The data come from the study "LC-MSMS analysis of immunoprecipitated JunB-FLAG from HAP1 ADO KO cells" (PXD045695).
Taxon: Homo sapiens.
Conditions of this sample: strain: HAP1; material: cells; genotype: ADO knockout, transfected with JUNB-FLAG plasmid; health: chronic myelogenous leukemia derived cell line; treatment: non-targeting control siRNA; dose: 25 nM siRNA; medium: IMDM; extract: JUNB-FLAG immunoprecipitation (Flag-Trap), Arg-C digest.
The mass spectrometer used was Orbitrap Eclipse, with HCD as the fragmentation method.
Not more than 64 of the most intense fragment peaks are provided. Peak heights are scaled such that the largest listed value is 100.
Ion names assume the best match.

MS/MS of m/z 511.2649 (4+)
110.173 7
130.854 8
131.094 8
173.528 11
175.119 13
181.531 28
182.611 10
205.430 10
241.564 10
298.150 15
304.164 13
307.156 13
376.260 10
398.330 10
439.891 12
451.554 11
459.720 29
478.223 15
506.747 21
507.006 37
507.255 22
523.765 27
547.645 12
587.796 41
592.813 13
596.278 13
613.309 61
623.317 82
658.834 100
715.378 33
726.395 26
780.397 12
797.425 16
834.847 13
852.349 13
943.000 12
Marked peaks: y1 (175.12) | y2 (304.16) | y7^2 (459.72) | y8^2 (523.77) | y9^2 (587.80) | y10^2 (623.32) | y11^2 (658.83) | y12^2 (715.38) | b5 (613.31) | b5^2 (307.16) | b6 (726.40) | b7 (797.43) | b5-17 (596.28) | b5-18^2 (298.15) | b7-17 (780.40) | precursor-17^4 (507.01) | precursor-17^4 13C (507.26)
Peptide: QRQAELAAQKAREEEER
P(correct): 0.99
Theoretical neutral mass: 2041.0301 Da
Mass error: +0.2 ppm
Protein: Arginine and glutamate-rich protein 1 (ARGLU1, Q9NWB6)
Protein's organism: Homo sapiens
Measured neutral mass: 2041.030 Da